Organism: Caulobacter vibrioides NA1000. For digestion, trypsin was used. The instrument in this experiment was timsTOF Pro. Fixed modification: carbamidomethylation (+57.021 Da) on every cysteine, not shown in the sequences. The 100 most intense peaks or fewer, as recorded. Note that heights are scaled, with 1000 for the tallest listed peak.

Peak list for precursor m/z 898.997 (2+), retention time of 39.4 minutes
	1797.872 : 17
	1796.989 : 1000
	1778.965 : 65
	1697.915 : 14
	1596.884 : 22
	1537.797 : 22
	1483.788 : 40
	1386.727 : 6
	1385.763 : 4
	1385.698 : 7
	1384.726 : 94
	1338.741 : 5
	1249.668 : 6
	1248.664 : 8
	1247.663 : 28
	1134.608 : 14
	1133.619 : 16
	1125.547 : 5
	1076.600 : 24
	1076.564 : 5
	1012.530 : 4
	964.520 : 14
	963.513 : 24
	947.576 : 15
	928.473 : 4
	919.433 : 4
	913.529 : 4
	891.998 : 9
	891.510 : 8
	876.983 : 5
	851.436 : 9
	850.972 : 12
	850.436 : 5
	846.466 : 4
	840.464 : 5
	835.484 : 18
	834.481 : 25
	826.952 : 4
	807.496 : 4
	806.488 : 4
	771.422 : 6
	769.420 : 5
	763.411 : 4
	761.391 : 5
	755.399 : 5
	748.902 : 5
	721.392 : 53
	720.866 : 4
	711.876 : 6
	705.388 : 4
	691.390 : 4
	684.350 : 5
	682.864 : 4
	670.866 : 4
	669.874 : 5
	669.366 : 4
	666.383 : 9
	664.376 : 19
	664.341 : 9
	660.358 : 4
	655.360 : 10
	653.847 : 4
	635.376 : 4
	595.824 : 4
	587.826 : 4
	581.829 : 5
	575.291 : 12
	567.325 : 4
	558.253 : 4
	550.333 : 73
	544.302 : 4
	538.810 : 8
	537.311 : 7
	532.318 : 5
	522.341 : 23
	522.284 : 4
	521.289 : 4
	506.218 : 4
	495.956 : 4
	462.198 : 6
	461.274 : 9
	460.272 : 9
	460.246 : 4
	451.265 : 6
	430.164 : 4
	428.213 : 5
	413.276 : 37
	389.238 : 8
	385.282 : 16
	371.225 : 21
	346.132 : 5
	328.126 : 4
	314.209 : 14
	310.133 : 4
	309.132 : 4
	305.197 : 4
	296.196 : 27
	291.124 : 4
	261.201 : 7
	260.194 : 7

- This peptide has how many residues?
  It has 16 residues.

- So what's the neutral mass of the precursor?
  Computed: 1795.979 Da. Method: (m/z − 1.00728) × 2.

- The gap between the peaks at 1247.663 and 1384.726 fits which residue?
  A residue mass of 137.059, that of histidine (H), matches the observed gap of 137.063.

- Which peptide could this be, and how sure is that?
  1. VTLVHNGIIENFAELK	confident

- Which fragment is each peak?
    260.194 y2
  296.196 b3-18
  309.132 int. HNG
  314.209 b3
  371.225 y3-18
  385.282 a4
  389.238 y3
  413.276 b4
  451.265 int. TLVH
  460.272 y4
  462.198 int. ENFA
  522.341 a5
  532.318 b5-18
  538.810 b10(2+)
  550.333 b5
  595.824 b11(2+)
  660.358 b12-18(2+)
  664.376 b6
  669.366 b12(2+)
  684.350 y12-17(2+)
  721.392 b7
  806.488 a8
  807.496 a8+i
  834.481 b8
  835.484 b8+i
  840.464 y15-18(2+)
  850.436 y7
  947.576 b9
  963.513 y8
  964.520 y8+i
  1076.600 b10
  1133.619 y10
  1247.663 y11
  1248.664 y11+i
  1249.668 y11+2i
  1384.726 y12
  1483.788 y13
  1537.797 b14
  1596.884 y14
  1697.915 y15
  1796.989 prec